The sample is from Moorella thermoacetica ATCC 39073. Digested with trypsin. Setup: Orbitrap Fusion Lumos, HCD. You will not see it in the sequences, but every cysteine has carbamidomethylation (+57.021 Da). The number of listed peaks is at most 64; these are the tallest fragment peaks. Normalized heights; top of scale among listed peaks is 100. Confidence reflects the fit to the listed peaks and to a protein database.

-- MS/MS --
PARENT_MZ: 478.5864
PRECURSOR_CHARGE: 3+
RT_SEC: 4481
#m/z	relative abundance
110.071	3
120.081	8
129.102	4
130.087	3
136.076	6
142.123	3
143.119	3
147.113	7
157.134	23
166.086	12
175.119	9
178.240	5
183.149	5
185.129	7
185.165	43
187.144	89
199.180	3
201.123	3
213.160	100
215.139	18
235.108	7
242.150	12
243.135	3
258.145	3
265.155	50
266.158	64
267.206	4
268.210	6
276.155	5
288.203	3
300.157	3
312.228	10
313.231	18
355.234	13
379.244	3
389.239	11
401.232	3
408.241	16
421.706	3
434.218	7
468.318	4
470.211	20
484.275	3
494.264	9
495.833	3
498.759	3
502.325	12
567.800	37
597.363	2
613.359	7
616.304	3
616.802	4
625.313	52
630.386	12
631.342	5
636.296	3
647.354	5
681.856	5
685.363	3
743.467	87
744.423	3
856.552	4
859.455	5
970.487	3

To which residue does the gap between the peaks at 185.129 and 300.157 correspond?
The observed gap, 115.028, agrees with the residue mass of aspartate (D), 115.027.

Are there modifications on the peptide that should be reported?
No modifications to list.

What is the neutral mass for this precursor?
Mass (neutral) 1432.737 Da, computed as (m/z − 1.00728) × 3.

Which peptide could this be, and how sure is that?
ALDFGDIEELRR (prob. 0.99)

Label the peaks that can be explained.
{"175.119": "y1", "408.241": "y6^2+", "494.264": "y8^2+", "567.800": "y9^2+", "625.313": "y10^2+", "681.856": "y11^2+", "185.129": "b2", "300.157": "b3", "685.363": "y5-17", "616.304": "y10-18^2+", "616.802": "y10-17^2+", "157.134": "a2", "120.081": "imm. F"}
Likely also present: TILQILEK (2+, m/z 479.30): y1 147.113, b2 215.139, y2 276.155, y3 389.239, y4 502.325, y5 630.386, y6 743.467, y7 856.552